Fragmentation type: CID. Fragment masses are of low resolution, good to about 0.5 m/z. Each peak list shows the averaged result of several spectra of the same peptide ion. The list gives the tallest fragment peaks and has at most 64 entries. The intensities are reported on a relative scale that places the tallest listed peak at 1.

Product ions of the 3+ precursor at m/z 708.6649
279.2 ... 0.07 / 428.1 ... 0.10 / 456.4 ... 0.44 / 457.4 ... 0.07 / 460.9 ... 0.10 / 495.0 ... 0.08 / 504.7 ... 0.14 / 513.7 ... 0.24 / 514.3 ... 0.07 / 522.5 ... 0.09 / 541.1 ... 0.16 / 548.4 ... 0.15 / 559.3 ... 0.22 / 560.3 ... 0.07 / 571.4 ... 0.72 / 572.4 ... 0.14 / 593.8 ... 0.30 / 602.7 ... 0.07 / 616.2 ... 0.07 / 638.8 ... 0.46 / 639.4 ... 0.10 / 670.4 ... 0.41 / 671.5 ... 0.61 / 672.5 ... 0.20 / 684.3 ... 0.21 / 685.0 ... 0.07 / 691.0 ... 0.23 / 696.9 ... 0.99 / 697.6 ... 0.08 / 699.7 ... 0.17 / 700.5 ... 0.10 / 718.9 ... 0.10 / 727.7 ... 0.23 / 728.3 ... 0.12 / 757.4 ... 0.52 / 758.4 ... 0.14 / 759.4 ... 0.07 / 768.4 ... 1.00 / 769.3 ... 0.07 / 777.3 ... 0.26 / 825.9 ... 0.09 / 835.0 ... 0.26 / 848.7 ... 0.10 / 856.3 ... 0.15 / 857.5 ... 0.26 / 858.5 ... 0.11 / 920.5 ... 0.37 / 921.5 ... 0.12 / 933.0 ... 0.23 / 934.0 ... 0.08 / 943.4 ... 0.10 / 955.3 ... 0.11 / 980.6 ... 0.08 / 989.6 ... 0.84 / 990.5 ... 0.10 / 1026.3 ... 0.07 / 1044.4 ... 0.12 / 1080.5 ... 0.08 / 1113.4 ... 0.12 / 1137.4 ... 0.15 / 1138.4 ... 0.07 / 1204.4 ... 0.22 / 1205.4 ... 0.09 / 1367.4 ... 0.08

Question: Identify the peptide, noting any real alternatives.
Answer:
* NPTIDGEESTC[+57.0215]YSVDPVLK	0.99

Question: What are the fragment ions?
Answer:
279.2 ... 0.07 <?> / 428.1 ... 0.10 <?> / 456.4 ... 0.44 <y4+> / 457.4 ... 0.07 <y4+ M+1> / 460.9 ... 0.10 <y8++> / 495.0 ... 0.08 <?> / 504.7 ... 0.14 <?> / 513.7 ... 0.24 <b10-H2O++> / 514.3 ... 0.07 <?> / 522.5 ... 0.09 <?> / 541.1 ... 0.16 <y9++ or b5+> / 548.4 ... 0.15 <?> / 559.3 ... 0.22 <?> / 560.3 ... 0.07 <?> / 571.4 ... 0.72 <y5+> / 572.4 ... 0.14 <y5+ M+1> / 593.8 ... 0.30 <b11-H2O++> / 602.7 ... 0.07 <b11++> / 616.2 ... 0.07 <?> / 638.8 ... 0.46 <?> / 639.4 ... 0.10 <?> / 670.4 ... 0.41 <y6+> / 671.5 ... 0.61 <?> / 672.5 ... 0.20 <?> / 684.3 ... 0.21 <b12++> / 685.0 ... 0.07 <?> / 691.0 ... 0.23 <?> / 696.9 ... 0.99 <?> / 697.6 ... 0.08 <?> / 699.7 ... 0.17 <y12++> / 700.5 ... 0.10 <?> / 718.9 ... 0.10 <b13-H2O++> / 727.7 ... 0.23 <b13++> / 728.3 ... 0.12 <?> / 757.4 ... 0.52 <y7+> / 758.4 ... 0.14 <y7+ M+1> / 759.4 ... 0.07 <?> / 768.4 ... 1.00 <b14-H2O++> / 769.3 ... 0.07 <?> / 777.3 ... 0.26 <b14++> / 825.9 ... 0.09 <b15-H2O++> / 835.0 ... 0.26 <b15++> / 848.7 ... 0.10 <?> / 856.3 ... 0.15 <b8+> / 857.5 ... 0.26 <?> / 858.5 ... 0.11 <?> / 920.5 ... 0.37 <y8+> / 921.5 ... 0.12 <y8+ M+1> / 933.0 ... 0.23 <b17++> / 934.0 ... 0.08 <?> / 943.4 ... 0.10 <b9+> / 955.3 ... 0.11 <?> / 980.6 ... 0.08 <b18-H2O++> / 989.6 ... 0.84 <b18++> / 990.5 ... 0.10 <?> / 1026.3 ... 0.07 <b10-H2O+> / 1044.4 ... 0.12 <b10+> / 1080.5 ... 0.08 <y9+> / 1113.4 ... 0.12 <?> / 1137.4 ... 0.15 <?> / 1138.4 ... 0.07 <?> / 1204.4 ... 0.22 <b11+> / 1205.4 ... 0.09 <b11+ M+1> / 1367.4 ... 0.08 <b12+>

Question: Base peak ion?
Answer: Peak at m/z 768.4, assigned b14-H2O++: the first 14 residues (NPTIDGEESTCYSV), charge 2+ after loss of water.

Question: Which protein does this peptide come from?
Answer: Vitellogenin-1 (VTG1, P87498), residues 1833 to 1851.